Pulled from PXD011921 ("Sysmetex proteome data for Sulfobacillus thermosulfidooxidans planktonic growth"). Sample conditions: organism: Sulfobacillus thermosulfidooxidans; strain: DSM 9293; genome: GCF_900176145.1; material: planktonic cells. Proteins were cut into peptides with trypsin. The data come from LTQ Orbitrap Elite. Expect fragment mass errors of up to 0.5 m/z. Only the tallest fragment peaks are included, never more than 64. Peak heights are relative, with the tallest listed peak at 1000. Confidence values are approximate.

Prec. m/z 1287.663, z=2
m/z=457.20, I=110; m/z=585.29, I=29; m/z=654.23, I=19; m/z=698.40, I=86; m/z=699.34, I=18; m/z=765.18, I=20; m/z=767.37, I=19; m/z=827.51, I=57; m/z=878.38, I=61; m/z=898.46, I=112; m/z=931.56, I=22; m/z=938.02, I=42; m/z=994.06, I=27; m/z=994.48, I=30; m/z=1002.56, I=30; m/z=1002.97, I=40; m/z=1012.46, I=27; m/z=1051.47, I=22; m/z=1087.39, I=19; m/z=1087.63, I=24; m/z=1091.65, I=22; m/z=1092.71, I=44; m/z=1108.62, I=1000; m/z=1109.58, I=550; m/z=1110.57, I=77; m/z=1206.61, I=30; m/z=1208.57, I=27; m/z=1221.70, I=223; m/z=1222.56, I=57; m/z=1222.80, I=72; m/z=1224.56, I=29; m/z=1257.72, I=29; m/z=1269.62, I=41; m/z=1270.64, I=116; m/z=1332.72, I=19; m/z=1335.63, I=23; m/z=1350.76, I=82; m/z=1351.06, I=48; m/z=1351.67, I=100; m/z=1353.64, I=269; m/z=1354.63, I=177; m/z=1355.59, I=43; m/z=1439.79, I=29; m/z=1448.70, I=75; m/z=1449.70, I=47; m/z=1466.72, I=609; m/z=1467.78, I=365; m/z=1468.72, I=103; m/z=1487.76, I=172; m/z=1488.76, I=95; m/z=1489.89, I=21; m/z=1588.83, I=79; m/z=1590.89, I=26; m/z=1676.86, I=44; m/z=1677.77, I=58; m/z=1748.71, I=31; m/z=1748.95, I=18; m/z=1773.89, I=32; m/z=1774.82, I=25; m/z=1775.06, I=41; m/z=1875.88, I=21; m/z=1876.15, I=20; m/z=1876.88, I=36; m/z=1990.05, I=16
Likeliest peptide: SAALLDETGQTHEIPIAELQPGQR - 0.99
Modified residues: none; Calculated monoisotopic mass: 2573.3085 Da; Share of listed intensity explained: 78%; Cleavages seen: 14 of 23; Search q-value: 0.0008
Fragment ions: y4 at 457.20, y5 at 585.29, y6 at 698.40, y7 at 827.51, y8 at 898.46, y10 at 1108.62, y11 at 1221.70, y12 at 1350.76, y13 at 1487.76, y14 at 1588.83, y16 at 1773.89, y17++ at 938.02, y18++ at 1002.56, y22++ at 1208.57, b11 at 1087.63, b12 at 1224.56, b13 at 1353.64, b14 at 1466.72, b16 at 1676.86, b18 at 1876.88, b19 at 1990.05, y9-NH3 at 994.48, y10-NH3 at 1091.65, y12-H2O at 1332.72, b12-H2O at 1206.61, b13-H2O at 1335.63, b14-H2O at 1448.70, y6 iso1 at 699.34, y10 iso1 at 1109.58, y11 iso1 at 1222.56, b13 iso1 at 1354.63, b14 iso1 at 1467.78, y13 iso1 at 1488.76, y16 iso1 at 1774.82